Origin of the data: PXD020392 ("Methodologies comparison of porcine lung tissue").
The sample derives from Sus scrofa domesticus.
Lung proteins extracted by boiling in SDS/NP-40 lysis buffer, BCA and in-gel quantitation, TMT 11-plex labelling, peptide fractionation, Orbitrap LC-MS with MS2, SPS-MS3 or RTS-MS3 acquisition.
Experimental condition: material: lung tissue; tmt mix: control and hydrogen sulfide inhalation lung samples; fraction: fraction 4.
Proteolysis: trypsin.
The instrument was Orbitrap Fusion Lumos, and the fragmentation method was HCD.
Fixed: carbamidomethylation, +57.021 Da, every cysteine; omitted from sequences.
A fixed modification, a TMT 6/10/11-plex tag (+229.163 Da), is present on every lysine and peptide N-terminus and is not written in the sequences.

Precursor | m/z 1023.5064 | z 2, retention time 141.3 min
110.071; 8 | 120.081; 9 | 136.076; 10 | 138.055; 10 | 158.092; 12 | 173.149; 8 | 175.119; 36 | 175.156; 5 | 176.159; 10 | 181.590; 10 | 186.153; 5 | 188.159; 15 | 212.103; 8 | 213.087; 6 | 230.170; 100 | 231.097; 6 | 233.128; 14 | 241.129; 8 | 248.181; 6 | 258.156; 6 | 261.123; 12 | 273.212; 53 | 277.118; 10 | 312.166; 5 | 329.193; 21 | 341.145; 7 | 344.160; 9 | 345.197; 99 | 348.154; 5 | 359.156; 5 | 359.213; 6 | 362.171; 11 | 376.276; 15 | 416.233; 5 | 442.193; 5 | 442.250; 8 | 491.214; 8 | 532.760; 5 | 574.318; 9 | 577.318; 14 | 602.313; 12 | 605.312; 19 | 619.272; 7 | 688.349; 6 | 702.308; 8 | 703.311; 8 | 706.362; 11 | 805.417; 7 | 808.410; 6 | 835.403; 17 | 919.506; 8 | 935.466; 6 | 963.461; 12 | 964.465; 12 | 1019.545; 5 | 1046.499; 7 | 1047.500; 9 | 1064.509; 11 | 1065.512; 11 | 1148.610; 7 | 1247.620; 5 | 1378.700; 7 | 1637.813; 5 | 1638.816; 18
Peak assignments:
| m/z | ion |
|---|---|
| 175.119 | y_1 |
| 345.197 | b_1 |
| 442.250 | b_2 |
| 605.312 | b_3 |
| 706.362 | b_4 |
| 835.403 | b_5 |
| 963.461 | b_6 |
| 1064.509 | b_7 |
| 158.092 | y_1-NH3 |
| 258.156 | y_2-CH4SO |
| 329.193 | y_3-CH4SO |
| 805.417 | y_7-CH4SO |
| 1019.545 | y_9-CH4SO |
| 1637.813 | y_14-CH4SO |
| 688.349 | b_4-H2O |
| 1046.499 | b_7-H2O |
| 577.318 | a_3 |
| 935.466 | a_6 |
| 341.145 | internal TEQ-H2O |
| 344.160 | internal PYT-H2O |
| 348.154 | internal FEA |
| 359.156 | internal TEQ |
| 362.171 | internal PYT |
| 491.214 | internal PYTE |
| 619.272 | internal PYTEQ |
| 120.081 | imm(F) |
| 136.076 | imm(Y) |
| 230.170 | cleaved tag |
| 964.465 | b_6 isotope |
| 1065.512 | b_7 isotope |
Putative IDs:
- DPYTEQTISLFEAM[Oxidation]R [secure]
Modifications: oxidation on M14
Formula: C87[13C]4H141N20[15N]O30S
Measured neutral mass: 2044.998 Da
Residues whose order the peaks leave open: I8-M14